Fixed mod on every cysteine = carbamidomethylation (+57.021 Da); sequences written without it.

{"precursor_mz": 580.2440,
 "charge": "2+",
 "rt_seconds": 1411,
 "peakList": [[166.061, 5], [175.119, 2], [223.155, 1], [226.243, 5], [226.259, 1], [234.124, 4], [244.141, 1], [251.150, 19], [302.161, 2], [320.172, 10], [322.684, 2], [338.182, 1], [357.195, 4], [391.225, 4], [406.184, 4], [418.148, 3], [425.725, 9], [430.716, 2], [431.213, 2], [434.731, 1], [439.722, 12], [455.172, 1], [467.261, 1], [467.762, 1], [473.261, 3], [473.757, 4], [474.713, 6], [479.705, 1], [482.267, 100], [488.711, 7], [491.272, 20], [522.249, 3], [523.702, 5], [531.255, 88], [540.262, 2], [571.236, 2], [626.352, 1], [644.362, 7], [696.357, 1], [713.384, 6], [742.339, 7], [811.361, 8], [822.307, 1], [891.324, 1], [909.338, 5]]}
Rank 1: IHS(+79.97)PFRS(+79.97)R
Chance of being right: 99%
Molecular formula: C44H72N16O17P2
Precursor mass error: -0.2 ppm
Bond coverage: 4 of 7
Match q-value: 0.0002
Measured neutral mass: 1158.473 Da
Stretches of unproven order: P4-S7
Interpreted peaks:
| m/z | ion |
|---|---|
| 531.255 | p-H3PO4 2+ |
| 251.150 | b2 |
| 320.172 | b3-H3PO4 |
| 811.361 | y6-H3PO4 |
| 644.362 | y5-H3PO4 |
| 742.339 | y5 |
| 474.713 | y7-H3PO4 2+ |
| 909.338 | y6 |
| 523.702 | y7 2+ |
| 406.184 | y6-H3PO4 2+ |
| 418.148 | b3 |
| 175.119 | y1 |
| 322.684 | y5-H3PO4 2+ |
| 571.236 | p-H2O 2+ |
| 223.155 | a2 |
| 244.141 | y2-H3PO4 |
| 455.172 | y6 2+ |
| 891.324 | y6-H2O |

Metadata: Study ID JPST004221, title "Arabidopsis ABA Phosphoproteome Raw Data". The sample comes from Arabidopsis thaliana. Experimental condition: strain: Col-0; genotype: wild type; material: root; treatment: abscisic acid (ABA); dose: 50 µM; time: 0 min; extract: phosphopeptide enrichment (HAMMOC). The sample was digested using trypsin. Fragmentation was carried out by HCD, with Q Exactive as the instrument.